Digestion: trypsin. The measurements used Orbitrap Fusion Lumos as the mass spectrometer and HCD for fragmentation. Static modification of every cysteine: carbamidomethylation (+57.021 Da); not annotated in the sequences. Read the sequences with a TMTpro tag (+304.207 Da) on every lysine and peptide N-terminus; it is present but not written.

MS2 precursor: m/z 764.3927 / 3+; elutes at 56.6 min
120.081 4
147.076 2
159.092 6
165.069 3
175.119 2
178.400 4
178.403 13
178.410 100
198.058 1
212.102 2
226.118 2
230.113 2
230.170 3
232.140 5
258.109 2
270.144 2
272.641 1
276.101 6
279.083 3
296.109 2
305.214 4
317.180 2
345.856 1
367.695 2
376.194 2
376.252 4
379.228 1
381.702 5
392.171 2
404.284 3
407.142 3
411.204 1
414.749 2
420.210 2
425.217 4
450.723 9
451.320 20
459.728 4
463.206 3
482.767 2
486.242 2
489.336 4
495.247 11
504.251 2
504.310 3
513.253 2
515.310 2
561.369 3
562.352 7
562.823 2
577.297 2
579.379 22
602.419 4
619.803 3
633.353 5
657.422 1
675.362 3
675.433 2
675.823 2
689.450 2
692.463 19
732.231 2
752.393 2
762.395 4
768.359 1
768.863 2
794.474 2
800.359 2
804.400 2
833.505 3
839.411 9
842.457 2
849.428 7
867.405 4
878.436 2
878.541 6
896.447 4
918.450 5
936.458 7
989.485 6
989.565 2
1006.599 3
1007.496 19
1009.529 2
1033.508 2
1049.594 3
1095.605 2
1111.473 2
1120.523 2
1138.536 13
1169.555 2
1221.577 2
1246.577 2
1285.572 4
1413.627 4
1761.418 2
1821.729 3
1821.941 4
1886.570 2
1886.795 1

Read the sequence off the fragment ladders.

A precursor at m/z 764.3927 with charge 3+ means a neutral mass of 2290.156 Da.

The y series is read from the C-terminus and starts from water plus a proton (19.018):
y1 451.320: +432.302 = K(+304.21)
y2 579.379: +128.059 = Q
y3 692.463: +113.084 = L/I
y4 878.541: +186.078 = W
y5 1006.599: +128.058 = Q
Last y ion to whole peptide (MH+): 1284.56 = an unassigned stretch

b series (read from the N-terminus; start 1.007, a proton):
b1 376.252: +375.245 = A with the terminal +304.21
b2 504.310: +128.058 = Q
b3 633.353: +129.043 = E
b4 762.395: +129.042 = E
b5 849.428: +87.033 = S
b6 936.458: +87.030 = S
b7 1007.496: +71.038 = A
b8 1138.536: +131.040 = M
b9 1285.572: +147.036 = M(+15.99)
b10 1413.627: +128.055 = Q

AQEESSAMM(+15.99)QWLQK matches; calculated mass 2290.158 Da. The mass differences alone cannot distinguish L from I.

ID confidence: 98%
Annotation: 159.092 Imm-W; 305.214 cleaved tag; 376.252 b1; 407.142 MM(+15.99)Q internal; 451.320 y1; 504.310 b2; 561.369 y2-H2O; 562.352 y2-NH3; 579.379 y2; 633.353 b3; 675.433 y3-NH3; 692.463 y3; 762.395 b4; 849.428 b5; 878.541 y4; 918.450 b6-H2O; 936.458 b6; 989.485 b7-H2O; 989.565 y5-NH3; 1006.599 y5; 1007.496 b7; 1120.523 b8-H2O; 1138.536 b8; 1221.577 b9-CH4SO; 1285.572 b9; 1413.627 b10